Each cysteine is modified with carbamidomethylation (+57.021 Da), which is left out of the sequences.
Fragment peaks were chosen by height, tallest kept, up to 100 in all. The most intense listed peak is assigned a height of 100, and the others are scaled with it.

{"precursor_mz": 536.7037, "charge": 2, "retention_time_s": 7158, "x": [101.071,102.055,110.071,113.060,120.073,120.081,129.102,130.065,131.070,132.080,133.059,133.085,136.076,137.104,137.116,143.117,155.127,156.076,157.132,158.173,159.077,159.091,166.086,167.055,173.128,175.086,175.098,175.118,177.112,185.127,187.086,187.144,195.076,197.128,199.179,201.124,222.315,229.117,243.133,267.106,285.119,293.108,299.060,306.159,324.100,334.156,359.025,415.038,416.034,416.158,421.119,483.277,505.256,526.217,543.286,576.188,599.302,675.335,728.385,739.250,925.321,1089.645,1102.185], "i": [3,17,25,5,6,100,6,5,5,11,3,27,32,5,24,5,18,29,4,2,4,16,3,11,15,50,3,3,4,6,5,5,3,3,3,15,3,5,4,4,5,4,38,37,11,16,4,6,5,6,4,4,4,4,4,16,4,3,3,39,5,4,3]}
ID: FWYCMEH
Match confidence: 0.99
Mods: only the fixed ones
Calculated monoisotopic mass: 1071.3943 Da
Explained intensity: 49%
Cleavages seen: 5 of 6
From protein: Nesprin-2 (SYNE2, Q8WXH0)
Position in protein: 5296-5302
Organism: Homo sapiens
Precursor neutral mass: 1071.393 Da
Fragment matches: 156.076 is y1, 285.119 is y2, 416.158 is y3, 576.188 is y4, 739.250 is y5, 334.156 is b2, 267.106 is y2-H2O, 306.159 is a2, 324.100 is int(YC), 421.119 is int(CME), 102.055 is imm. E, 110.071 is imm. H, 120.081 is imm. F, 136.076 is imm. Y, 159.091 is imm. W

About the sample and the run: Sample organism: Homo sapiens. The sample: material: breast tumour tissue (FFPE) spiked with super-SILAC mix. Fragmented using HCD.